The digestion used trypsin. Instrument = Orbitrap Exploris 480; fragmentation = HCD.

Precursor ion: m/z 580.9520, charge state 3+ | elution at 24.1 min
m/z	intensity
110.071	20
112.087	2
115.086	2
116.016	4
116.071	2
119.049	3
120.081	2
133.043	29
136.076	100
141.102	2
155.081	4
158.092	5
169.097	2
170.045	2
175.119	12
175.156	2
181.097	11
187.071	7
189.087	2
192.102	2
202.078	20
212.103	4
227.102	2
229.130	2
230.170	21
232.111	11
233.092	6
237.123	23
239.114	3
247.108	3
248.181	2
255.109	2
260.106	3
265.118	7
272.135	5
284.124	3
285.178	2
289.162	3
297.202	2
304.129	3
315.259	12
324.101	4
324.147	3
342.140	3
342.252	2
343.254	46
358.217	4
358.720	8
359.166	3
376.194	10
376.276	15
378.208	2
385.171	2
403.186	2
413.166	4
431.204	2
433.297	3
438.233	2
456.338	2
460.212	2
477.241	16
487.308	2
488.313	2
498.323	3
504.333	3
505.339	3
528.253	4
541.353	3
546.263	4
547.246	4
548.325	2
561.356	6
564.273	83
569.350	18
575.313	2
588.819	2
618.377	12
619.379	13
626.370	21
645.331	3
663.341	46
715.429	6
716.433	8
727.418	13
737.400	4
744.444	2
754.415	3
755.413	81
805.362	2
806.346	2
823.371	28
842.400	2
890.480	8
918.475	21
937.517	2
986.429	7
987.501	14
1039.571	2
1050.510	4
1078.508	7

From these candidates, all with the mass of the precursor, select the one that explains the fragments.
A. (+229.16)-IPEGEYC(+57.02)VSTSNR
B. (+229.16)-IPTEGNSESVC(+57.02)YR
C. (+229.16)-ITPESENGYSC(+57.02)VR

A = (+229.16)-IPEGEYC(+57.02)VSTSNR. Matches (b and y ions) = 14 for A, 4 for B and 3 for C.

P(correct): 0.99
What each peak is: 136.076 [imm. Y], 564.273 [y5], 755.413 [b5], 663.341 [y6], 343.254 [b1], 133.043 [imm. C(cam)], 823.371 [y7], 230.170 [tag ion], 626.370 [b4], 918.475 [b6], 569.350 [b3], 477.241 [y4], 727.418 [a5], 315.259 [a1], 175.119 [y1], 232.111 [internal-C(+57.02)V-28], 376.194 [y3], 890.480 [a6], 187.071 [internal-EG], 1078.508 [b7], 986.429 [y8], 272.135 [y2-17], 158.092 [y1-17], 324.101 [internal-YC(+57.02)], 737.400 [b5-18], 547.246 [y5-17], 546.263 [y5-18], 413.166 [internal-PEGE], 1050.510 [a7], 645.331 [y6-18], 359.166 [y3-17], 289.162 [y2], 541.353 [a3], 284.124 [internal-PEG], 260.106 [internal-C(+57.02)V], 189.087 [internal-ST], 227.102 [internal-PE], 805.362 [y7-18], 112.087 [imm. R-17], 460.212 [y4-17], 403.186 [y7-18^2], 806.346 [y7-17]